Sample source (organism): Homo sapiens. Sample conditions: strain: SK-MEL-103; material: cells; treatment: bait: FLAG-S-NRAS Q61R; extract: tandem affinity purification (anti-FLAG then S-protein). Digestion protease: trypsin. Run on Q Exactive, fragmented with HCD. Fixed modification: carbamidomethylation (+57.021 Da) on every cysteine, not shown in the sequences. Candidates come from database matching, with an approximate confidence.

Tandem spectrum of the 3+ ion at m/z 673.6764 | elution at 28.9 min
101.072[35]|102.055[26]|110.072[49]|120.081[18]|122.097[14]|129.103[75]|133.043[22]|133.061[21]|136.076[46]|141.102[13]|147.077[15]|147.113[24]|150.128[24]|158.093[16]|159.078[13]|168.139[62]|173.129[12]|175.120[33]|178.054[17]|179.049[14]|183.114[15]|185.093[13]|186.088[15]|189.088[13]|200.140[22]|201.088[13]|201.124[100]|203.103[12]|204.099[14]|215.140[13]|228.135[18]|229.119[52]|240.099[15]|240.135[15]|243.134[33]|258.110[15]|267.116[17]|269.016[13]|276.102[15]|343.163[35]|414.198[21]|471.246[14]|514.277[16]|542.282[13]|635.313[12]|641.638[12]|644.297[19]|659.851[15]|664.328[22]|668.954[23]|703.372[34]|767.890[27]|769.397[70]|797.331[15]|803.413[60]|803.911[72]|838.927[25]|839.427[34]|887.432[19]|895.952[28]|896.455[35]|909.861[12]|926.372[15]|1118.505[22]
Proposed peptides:
1. DLNAAESGVQHKPSAPQGGR - 90%
Monoisotopic mass: 2017.9930 Da
Explained intensity: 49%
Backbone bonds with an ion: 9 of 19
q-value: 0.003
Protein: Ras-related protein Rab-14 (RAB14, P61106)
Location: 182-201
Observed mass: 2018.007 Da
Cleavage: one end was not made by the enzyme
Stretches of unproven order: D1-L2, G8-K12, P13-A15, P16-G19
Identified fragments: 201.124 a2, 803.911 y16^2+i, 769.397 y8, 803.413 y16^2, 229.119 b2, 110.072 immonium H, 343.163 b3, 896.455 y18^2+i, 101.072 immonium Q, 839.427 y17^2+i, 703.372 y14^2, 175.120 y1, 895.952 y18^2, 767.890 y15^2, 102.055 immonium E, 838.927 y17^2, 414.198 b4, 887.432 y18-17^2, 158.093 y1-17, 514.277 y5, 659.851 y13^2